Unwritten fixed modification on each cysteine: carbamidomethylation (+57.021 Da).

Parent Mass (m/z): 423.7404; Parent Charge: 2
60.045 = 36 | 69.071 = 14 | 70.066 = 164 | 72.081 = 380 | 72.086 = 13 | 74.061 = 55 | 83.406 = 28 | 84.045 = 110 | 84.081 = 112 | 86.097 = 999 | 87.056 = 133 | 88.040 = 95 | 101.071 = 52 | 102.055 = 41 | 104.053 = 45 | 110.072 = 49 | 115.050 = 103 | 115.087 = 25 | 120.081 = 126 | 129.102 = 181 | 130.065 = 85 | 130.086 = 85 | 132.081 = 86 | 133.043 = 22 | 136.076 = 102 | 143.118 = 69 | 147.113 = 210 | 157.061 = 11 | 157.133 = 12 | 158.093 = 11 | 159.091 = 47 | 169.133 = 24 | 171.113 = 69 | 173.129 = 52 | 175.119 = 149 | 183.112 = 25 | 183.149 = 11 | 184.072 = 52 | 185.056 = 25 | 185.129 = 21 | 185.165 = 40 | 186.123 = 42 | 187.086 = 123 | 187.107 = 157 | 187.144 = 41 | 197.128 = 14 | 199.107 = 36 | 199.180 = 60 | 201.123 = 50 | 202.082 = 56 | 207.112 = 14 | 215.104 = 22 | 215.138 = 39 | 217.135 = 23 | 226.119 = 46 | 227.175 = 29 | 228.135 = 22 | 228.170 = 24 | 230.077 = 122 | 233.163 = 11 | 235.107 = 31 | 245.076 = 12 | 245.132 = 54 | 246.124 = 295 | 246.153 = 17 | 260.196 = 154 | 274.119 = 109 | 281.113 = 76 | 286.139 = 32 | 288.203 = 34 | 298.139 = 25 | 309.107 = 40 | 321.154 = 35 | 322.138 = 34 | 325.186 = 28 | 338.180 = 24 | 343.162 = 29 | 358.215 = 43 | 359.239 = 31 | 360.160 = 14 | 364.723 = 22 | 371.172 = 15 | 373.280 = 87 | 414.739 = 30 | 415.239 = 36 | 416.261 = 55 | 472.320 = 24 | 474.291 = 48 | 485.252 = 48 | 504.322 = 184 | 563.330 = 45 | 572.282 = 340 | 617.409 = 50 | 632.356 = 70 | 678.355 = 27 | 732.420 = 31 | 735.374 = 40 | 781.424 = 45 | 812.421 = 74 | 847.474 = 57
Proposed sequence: NLDMILK 0.99
Mods: none | Chemical formula: C37H67N9O11S | Precursor mass error: -2.2 ppm | Cleavages seen: 5 of 6 | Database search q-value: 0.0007 | Residues the ladder does not order: N1-L2
What each peak is: 84.081 -> immonium K-NH3 | 86.097 -> immonium L/I | 87.056 -> a1 | 88.040 -> immonium D | 104.053 -> immonium M | 129.102 -> y1-H2O | 130.086 -> y1-NH3 | 147.113 -> y1 | 228.135 -> b2 | 260.196 -> y2 | 343.162 -> b3 | 358.215 -> MIL internal | 360.160 -> LDM internal | 373.280 -> y3 | 414.739 -> precursor-H2O++ | 504.322 -> y4

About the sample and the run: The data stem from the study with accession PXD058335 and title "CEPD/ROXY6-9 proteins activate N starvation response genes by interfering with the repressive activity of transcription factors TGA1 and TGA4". Organism(s): Arabidopsis thaliana. The sample: strain: Col-0; material: root; treatment: biotin 150 µM, 1 h; extract: streptavidin pull-down of biotinylated proteins. The enzyme used for digestion was trypsin. Acquired on Q Exactive HF. Fragment peaks have been charge-reduced to 1+ wherever their charge could be determined.